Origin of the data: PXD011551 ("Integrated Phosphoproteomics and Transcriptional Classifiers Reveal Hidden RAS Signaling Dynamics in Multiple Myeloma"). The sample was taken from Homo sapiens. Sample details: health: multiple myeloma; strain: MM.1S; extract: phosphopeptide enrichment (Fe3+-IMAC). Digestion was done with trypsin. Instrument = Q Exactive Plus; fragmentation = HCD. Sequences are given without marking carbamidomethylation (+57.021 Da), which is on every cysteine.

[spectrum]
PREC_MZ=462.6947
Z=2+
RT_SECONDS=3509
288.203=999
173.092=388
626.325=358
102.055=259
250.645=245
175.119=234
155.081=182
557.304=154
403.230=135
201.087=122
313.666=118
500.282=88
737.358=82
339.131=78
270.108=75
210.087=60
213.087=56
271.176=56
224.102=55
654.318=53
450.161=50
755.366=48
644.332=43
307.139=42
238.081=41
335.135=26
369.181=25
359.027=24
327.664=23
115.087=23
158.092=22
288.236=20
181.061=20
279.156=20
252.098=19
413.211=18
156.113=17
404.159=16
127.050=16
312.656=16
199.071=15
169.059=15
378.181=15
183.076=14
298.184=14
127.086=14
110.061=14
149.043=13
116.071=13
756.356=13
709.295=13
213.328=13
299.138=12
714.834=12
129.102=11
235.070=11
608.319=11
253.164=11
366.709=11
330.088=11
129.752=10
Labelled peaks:
| m/z | ion |
|---|---|
| 175.119 | y1 +R |
| 288.203 | y2 +L |
| 403.230 | y3 +D |
| 500.282 | y4 +P |
| 250.645 | y4^2+ |
| 557.304 | y5 +G |
| 279.156 | y5^2+ |
| 201.087 | b2 +AE |
| 158.092 | y1-17 |
| 271.176 | y2-17 |
| 626.325 | y6-98 |
| 313.666 | y6-98^2+ |
| 755.366 | y7-98 |
| 183.076 | b2-18 |
| 270.108 | b3-98 |
| 173.092 | a2 |
| 127.086 | int. GP-28 |
| 155.081 | int. GP |
| 213.087 | int. PD |
| 102.055 | imm E |
Match: AES[+79.9663]GPDLR (99%)
PTMs: phosphorylation on S3
Theoretical neutral mass: 923.3750 Da
Explained intensity: 78%
Cleavages seen: 6 of 7
Protein: Desmoplakin (DSP, P15924)
Position in protein: 20-27
Precursor neutral mass: 923.375 Da
Order not shown by the fragments: A1-E2